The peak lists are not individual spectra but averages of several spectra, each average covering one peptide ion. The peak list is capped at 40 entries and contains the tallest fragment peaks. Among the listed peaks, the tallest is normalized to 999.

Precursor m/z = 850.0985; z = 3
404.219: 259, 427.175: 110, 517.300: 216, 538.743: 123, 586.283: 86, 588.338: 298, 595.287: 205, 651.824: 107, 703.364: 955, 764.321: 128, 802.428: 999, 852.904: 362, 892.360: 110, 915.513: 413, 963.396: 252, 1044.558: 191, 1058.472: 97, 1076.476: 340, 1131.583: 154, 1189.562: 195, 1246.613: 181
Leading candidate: EAISTC[Carbamidomethyl]TEALIIDSELVDALTQR
Posterior probability: 99%
PTMs: carbamidomethylation on C6
Chemical formula: C107H182N28O41S
Bonds covered: 13 of 22
Residues whose order the peaks leave open: E1-E8, T21-R23
Peak identities:
404.219: 259 [y(3)], 427.175: 110 [unknown], 517.300: 216 [y(4)], 538.743: 123 [unknown], 586.283: 86 [unknown], 588.338: 298 [y(5)], 595.287: 205 [unknown], 651.824: 107 [unknown], 703.364: 955 [y(6)], 764.321: 128 [unknown], 802.428: 999 [y(7)], 852.904: 362 [unknown], 892.360: 110 [b(8)], 915.513: 413 [y(8)], 963.396: 252 [b(9)], 1044.558: 191 [y(9)], 1058.472: 97 [b(10)-H2O], 1076.476: 340 [b(10)], 1131.583: 154 [y(10)], 1189.562: 195 [b(11)], 1246.613: 181 [y(11)]

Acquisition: The biological material was derived from Zea mays. Spectra were acquired by CID fragmentation.